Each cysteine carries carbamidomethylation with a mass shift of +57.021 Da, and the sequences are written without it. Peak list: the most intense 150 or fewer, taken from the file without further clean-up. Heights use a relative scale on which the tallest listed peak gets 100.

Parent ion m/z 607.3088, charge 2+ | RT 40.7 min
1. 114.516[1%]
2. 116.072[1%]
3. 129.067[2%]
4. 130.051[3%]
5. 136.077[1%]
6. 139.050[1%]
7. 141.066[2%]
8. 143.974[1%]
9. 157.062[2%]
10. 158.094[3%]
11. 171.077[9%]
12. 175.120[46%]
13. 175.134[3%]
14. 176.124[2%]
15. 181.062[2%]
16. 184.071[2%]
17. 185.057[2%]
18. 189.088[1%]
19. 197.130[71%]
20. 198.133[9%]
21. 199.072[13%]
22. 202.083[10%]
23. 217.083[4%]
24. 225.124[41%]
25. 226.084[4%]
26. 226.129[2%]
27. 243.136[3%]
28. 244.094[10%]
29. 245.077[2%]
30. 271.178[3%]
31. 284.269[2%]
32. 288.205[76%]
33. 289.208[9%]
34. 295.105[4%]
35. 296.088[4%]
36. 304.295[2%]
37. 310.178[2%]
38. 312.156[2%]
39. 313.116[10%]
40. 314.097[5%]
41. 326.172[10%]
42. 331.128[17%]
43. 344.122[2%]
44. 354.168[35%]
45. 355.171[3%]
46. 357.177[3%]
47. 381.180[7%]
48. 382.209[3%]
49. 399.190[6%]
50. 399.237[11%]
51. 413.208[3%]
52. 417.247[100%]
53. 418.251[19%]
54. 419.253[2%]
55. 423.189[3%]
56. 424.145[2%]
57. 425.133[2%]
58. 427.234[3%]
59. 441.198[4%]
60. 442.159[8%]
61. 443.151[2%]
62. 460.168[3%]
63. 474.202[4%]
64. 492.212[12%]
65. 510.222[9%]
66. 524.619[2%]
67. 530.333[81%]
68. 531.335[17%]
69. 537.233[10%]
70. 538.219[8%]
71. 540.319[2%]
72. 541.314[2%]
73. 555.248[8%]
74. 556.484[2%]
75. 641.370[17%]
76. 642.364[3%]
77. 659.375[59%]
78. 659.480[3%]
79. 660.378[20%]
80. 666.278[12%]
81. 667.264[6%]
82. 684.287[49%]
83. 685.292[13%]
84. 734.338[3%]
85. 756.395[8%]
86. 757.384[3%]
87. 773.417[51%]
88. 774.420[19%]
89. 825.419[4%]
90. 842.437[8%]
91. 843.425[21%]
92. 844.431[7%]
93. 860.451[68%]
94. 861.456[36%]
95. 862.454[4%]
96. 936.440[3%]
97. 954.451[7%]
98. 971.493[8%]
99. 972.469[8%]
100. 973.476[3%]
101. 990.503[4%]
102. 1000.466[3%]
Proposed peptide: (pyro)-QLESNEIEIR (prob. 0.99)
Elemental formula: C51H84N14O20; Calculated monoisotopic mass: 1212.5986 Da; Precursor mass error: +3.6 ppm; From protein: Ras association domain-containing protein 8 (RASSF8, Q8NHQ8); Location: 183-192; Order not shown by the fragments: Q1-L2
Annotation:
y3	417.247
y4	530.333
y2	288.205
a2	197.130
y7	860.451
y5	659.375
y6	773.417
b6	684.287
y1	175.120
b2	225.124
y7 13C	861.456
b3	354.168
y7-NH3	843.425
y5 13C	660.378
y6 13C	774.420
y3 13C	418.251
internal ESN	331.128
y5-H2O	641.370
y4 13C	531.335
internal ES-H2O	199.072
b6 13C	685.292
b6-H2O	666.278
y3-H2O	399.237
internal SN	202.083
internal ESN-H2O	313.116
internal NE	244.094
a3	326.172
b5-H2O	537.233
y2 13C	289.208
a2 13C	198.133
y6-NH3	756.395
b5-NH3	538.219
y8-H2O	971.493
y8-NH3	972.469
b5	555.248
y7-H2O	842.437
y7-NH3 13C	844.431
b6-NH3	667.264
internal ES	217.083
y7 13C2	862.454
b4	441.198
internal NE-H2O	226.084
a4	413.208
internal LE	243.136
y8-NH3 13C	973.476
y2-NH3	271.178
y1-NH3	158.094
b4-H2O	423.189
internal ESNE	460.168
b3 13C	355.171
internal NEI	357.177
y3 13C2	419.253
b2 13C	226.129
y1 13C	176.124
internal SN-H2O	184.071
internal ES-CO	189.088

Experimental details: The sample material stems from Homo sapiens. Digestion of the proteins employed trypsin. Fragmentation mode: HCD.